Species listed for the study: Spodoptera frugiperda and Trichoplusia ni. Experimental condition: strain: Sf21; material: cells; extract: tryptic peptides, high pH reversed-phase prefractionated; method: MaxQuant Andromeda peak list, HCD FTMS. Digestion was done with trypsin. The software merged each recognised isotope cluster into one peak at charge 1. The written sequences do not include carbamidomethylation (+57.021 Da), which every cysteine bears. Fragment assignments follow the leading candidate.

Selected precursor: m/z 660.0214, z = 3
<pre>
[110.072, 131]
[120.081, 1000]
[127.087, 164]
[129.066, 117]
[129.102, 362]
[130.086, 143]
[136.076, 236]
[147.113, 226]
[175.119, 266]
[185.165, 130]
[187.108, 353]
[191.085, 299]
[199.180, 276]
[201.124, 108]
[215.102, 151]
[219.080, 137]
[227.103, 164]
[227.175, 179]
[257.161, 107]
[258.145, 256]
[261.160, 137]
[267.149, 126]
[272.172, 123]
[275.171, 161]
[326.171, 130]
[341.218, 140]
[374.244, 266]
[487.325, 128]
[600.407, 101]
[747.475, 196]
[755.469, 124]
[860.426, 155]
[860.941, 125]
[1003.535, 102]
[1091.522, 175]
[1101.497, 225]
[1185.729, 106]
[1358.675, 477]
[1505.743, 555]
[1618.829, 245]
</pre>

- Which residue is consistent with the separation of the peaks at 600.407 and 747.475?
  The peaks are 147.068 apart, matching phenylalanine (F) with residue mass 147.068.

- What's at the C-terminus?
  Lysine [K].

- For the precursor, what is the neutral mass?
  It comes to 1977.042 Da, via (m/z − 1.00728) × 3.

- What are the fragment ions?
    120.08 F immonium
  129.10 y1-H2O
  191.09 a2
  374.24 y3
  258.15 y2-NH3
  147.11 y1
  747.48 y6
  275.17 y2
  130.09 y1-NH3
  341.22 LVQ internal
  219.08 b2
  326.17 PEV internal
  487.33 y4
  257.16 y2-H2O
  1185.73 y10
  600.41 y5

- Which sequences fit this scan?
  M(ox)AGM(ox)QNKPEVLFLLVQK
Match confidence: secure, 99%

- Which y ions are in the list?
  y1, y2, y3, y4, y5, y6 and y10.